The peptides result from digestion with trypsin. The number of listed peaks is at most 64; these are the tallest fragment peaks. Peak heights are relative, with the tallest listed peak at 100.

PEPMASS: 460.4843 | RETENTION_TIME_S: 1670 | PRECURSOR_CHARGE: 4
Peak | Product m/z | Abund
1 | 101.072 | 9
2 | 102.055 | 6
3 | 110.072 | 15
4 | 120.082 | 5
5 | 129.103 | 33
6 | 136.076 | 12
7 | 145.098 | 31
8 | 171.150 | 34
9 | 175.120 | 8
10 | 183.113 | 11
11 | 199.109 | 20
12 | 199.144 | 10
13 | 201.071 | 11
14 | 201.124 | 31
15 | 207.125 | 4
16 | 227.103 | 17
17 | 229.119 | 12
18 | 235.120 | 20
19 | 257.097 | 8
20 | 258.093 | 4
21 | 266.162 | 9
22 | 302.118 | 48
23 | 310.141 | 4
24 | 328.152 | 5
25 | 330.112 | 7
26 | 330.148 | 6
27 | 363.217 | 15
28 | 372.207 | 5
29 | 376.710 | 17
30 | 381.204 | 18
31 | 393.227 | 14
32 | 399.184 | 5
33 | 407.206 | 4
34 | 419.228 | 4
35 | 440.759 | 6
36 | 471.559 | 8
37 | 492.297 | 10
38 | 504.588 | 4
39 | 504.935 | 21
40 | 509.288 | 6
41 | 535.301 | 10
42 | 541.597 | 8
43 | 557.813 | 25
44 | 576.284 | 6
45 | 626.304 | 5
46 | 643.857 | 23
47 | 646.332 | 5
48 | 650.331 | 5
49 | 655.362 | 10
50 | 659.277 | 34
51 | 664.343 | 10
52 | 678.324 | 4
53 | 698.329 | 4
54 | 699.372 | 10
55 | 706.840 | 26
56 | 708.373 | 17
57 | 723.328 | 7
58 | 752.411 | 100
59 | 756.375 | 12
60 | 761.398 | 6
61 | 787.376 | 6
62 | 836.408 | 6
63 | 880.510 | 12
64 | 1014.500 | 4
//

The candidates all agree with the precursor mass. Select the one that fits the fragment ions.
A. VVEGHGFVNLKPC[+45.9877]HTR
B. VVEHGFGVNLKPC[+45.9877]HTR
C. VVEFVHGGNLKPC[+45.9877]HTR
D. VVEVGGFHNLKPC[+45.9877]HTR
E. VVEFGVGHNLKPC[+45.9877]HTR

Option D.

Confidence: 99%
Assignments: 175.120 y1+, 659.277 y5+, 787.376 y6+, 1014.500 y8+, 576.284 y9++, 678.324 y11++, 706.840 y12++, 471.559 y12+++, 756.375 y13++, 504.588 y13+++, 199.144 b2+, 698.329 y12-NH3++, 171.150 a2+, 102.055 immonium E, 110.072 immonium H, 120.082 immonium F